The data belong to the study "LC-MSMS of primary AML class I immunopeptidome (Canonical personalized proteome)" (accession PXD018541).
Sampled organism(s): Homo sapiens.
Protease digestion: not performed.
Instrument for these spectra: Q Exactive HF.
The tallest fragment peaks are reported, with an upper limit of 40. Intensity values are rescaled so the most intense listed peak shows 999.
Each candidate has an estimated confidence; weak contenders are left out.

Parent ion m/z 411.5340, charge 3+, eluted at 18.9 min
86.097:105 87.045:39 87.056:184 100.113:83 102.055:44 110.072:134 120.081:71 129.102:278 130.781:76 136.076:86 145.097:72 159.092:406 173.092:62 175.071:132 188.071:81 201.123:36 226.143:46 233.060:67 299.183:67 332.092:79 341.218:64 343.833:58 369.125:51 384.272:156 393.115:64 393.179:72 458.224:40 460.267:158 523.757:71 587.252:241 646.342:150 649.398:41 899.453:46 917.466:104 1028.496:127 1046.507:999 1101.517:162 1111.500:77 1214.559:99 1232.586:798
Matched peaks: 87.056 -> a(1); 102.055 -> imm E; 159.092 -> imm W; 587.252 -> b(5); 646.342 -> y(4); 899.453 -> b(7); 917.466 -> y(6); 1028.496 -> b(8); 1101.517 -> y(8)-17; 1232.586 -> precursor
Leading candidate: NSNRDRREW
Posterior probability: 0.99
Molecular formula: C49H77N21O17
Precursor error: -0.4 ppm
Explained intensity: 40%
Bonds covered: 4 of 8
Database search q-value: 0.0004
Source protein: SR-related and CTD-associated factor 4 (SCAF4, O95104)
Organism: Homo sapiens
Precursor neutral mass: 1231.580 Da
Residues whose order the peaks leave open: N1-N3, R4-D5